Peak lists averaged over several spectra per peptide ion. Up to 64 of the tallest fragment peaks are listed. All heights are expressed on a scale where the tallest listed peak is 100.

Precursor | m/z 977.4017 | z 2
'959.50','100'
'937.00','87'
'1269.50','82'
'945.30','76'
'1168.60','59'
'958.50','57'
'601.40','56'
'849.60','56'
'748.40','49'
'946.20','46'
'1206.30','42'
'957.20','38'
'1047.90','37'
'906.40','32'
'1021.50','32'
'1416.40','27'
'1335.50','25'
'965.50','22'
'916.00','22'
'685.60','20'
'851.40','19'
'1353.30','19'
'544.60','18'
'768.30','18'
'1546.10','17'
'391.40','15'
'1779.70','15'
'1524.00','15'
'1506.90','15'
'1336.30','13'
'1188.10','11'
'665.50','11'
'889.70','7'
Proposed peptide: MMQFM(+15.99)TM(+15.99)DGTFGNPASR - 70%; MM(+15.99)QFMTM(+15.99)DGTFGNPASR - 25%; M(+15.99)MQFMTM(+15.99)DGTFGNPASR - 5%
Organism: Escherichia coli
Labelled peaks (top candidate): 544.60 y5, 601.40 y6, 748.40 y7, 849.60 y8, 906.40 y9, 1021.50 y10, 1168.60 y11, 1269.50 y12, 1416.40 y13, 391.40 b3, 1206.30 b10, 1353.30 b11, 1779.70 b16, 889.70 y9-NH3, 768.30 b6-H2O, 1335.50 b11-H2O, 1336.30 b11-H2O M+1

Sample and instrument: In terms of species, the sample is from Escherichia coli. Which fragmentation method? CID. Fragment m/z values are accurate only to about 0.5.